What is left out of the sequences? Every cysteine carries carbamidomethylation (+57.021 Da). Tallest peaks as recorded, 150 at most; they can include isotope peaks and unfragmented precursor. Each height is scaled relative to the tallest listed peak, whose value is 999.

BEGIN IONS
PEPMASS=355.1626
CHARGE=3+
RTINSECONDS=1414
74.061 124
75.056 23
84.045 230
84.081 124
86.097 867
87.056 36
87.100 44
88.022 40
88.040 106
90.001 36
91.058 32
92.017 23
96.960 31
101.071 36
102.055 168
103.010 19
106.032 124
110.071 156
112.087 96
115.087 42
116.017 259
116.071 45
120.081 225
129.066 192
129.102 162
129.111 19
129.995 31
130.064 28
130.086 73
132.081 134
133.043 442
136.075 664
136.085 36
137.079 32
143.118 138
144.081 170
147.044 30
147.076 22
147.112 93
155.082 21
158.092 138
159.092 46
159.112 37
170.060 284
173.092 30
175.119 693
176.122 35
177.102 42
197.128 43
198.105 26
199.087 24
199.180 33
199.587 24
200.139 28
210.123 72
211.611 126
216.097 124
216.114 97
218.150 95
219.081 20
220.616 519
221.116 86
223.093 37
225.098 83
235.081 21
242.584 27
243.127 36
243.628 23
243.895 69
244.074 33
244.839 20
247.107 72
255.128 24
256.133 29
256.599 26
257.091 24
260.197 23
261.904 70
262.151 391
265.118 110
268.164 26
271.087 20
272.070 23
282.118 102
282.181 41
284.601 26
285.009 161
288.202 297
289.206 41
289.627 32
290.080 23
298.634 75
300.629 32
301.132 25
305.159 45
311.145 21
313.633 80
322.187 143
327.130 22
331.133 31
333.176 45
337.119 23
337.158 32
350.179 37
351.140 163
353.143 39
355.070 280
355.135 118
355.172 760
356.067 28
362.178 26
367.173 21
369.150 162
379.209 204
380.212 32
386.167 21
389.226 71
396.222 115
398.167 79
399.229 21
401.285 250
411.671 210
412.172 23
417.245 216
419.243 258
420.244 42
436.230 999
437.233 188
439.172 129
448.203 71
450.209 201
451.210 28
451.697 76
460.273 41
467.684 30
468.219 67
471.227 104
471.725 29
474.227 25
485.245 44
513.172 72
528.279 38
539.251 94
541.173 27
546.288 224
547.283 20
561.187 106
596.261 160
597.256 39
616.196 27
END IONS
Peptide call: GSHSVCGGFR (99%)
Formula: C43H66N16O14S; Monoisotopic mass: 1062.4665 Da; Precursor mass error: -0.5 ppm; Intensity explained: 27%; Cleavages seen: 7 of 9; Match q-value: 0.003; Stretches of unproven order: G1-H3
Fragment assignments: 110.07 is H immonium | 112.09 is R-NH3 immonium | 120.08 is F immonium | 133.04 is C(cam) immonium | 158.09 is y1-NH3 | 175.12 is y1 | 176.12 is y1 isotope | 282.12 is b3 | 298.63 is y5(2+) | 305.16 is y2-NH3 | 322.19 is y2 | 351.14 is b4-H2O | 362.18 is y3-NH3 | 369.15 is b4 | 379.21 is y3 | 380.21 is y3 isotope | 436.23 is y4 | 437.23 is y4 isotope | 450.21 is b5-H2O | 451.21 is b5-H2O isotope | 451.70 is y8-NH3(2+) | 468.22 is b5 | 596.26 is y5

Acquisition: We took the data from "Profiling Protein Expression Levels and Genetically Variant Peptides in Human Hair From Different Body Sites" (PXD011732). Derived from Homo sapiens. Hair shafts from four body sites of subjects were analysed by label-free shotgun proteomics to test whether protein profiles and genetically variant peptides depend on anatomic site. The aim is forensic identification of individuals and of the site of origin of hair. Proteolytic enzyme: trypsin. Instrument used: Q Exactive. Fragmentation used: HCD.